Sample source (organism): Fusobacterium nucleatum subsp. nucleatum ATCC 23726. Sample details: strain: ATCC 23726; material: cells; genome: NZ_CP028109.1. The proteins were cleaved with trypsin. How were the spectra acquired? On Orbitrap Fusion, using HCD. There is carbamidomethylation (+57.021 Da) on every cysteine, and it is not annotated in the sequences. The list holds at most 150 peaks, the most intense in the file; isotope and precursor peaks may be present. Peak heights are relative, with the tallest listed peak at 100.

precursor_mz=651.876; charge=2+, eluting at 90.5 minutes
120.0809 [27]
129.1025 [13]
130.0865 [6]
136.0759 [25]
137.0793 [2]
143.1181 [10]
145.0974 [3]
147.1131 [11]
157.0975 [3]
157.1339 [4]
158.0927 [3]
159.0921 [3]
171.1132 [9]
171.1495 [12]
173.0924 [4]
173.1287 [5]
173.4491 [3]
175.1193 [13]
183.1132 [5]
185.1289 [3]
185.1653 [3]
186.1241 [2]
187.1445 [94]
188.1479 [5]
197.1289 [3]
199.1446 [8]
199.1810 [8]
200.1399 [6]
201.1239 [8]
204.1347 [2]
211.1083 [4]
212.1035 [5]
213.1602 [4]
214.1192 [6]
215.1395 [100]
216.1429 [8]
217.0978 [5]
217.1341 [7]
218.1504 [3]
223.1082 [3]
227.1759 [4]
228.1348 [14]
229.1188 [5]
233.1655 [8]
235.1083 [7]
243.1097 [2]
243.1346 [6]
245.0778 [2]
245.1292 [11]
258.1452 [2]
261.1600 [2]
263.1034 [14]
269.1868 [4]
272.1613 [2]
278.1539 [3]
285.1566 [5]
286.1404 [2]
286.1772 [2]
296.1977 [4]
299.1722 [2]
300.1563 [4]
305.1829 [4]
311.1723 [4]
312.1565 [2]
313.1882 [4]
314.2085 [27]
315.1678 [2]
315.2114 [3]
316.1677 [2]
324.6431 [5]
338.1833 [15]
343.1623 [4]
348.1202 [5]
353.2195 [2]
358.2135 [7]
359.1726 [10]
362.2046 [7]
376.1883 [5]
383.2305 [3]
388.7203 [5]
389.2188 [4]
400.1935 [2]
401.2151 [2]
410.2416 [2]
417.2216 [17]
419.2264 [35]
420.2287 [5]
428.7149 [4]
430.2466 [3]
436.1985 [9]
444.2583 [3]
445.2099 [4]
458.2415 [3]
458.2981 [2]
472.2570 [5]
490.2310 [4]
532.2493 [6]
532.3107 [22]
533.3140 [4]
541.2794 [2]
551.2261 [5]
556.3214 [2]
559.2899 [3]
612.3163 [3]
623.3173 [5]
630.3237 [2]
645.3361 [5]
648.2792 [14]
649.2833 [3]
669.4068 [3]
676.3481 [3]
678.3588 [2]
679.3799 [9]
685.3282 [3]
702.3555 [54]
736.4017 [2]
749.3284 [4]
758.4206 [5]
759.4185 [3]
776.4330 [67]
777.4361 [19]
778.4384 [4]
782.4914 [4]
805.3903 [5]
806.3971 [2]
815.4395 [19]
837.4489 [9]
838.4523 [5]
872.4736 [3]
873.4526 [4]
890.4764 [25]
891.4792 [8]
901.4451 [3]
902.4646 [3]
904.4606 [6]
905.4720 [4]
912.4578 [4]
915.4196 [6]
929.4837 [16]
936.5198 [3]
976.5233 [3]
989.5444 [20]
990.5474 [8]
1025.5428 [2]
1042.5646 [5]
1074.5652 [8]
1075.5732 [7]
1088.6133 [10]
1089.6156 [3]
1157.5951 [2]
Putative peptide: TLVVNPFIGGSAK 99%
Modified residues: none
Monoisotopic mass: 1301.7343 Da
Intensity explained: 60%
Backbone bonds with an ion: 11 of 12
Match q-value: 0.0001
Source protein: Heptosyltransferase (HMPREF0397_2063, D5RFS8)
Residues whose order the peaks leave open: T1-L2
Peak assignments: y1 +K 147.11, y2 +A 218.15, y3 +S 305.18, y4 +G 362.20, y5 +G 419.23, y6 +I 532.31, y7 +F 679.38, y8 +P 776.43, y8++ 388.72, y9 +N 890.48, y10 +V 989.54, y11 +V 1088.61, b2 +TL 215.14, b3 +V 314.21, y1-H2O 129.10, y1-NH3 130.09, y2-H2O 200.14, y2-NH3 201.12, y5-H2O 401.22, y6-NH3++ 258.15, y8-H2O 758.42, y9-H2O 872.47, y9-NH3 873.45, b2-H2O 197.13, b3-H2O 296.20, a2 187.14, internal IG-CO 143.12, internal IG 171.11, internal VV-CO 171.15, internal LV-CO 185.17, internal VN-CO 186.12, internal VV 199.14, internal NP 212.10, internal LV 213.16, internal VN 214.12, internal PF-CO 217.13, internal IGG 228.13, internal FI-CO 233.17, internal PF 245.13, internal FI 261.16, internal VNP 311.17, internal VVN 313.19, internal IGGS 315.17, internal PFI 358.21, internal NPF 359.17, internal VVNP 410.24, internal VNPF 458.24, internal NPFI 472.26, internal PFIGGS 559.29, imm(F) 120.08, a2 iso1 188.15, b2 iso1 216.14, b3 iso1 315.21, y8++ iso1 389.22, y5 iso1 420.23, y6 iso1 533.31, y8-H2O iso1 759.42, y8 iso1 777.44, y8 iso2 778.44, y9 iso1 891.48, y10 iso1 990.55, y11 iso1 1089.62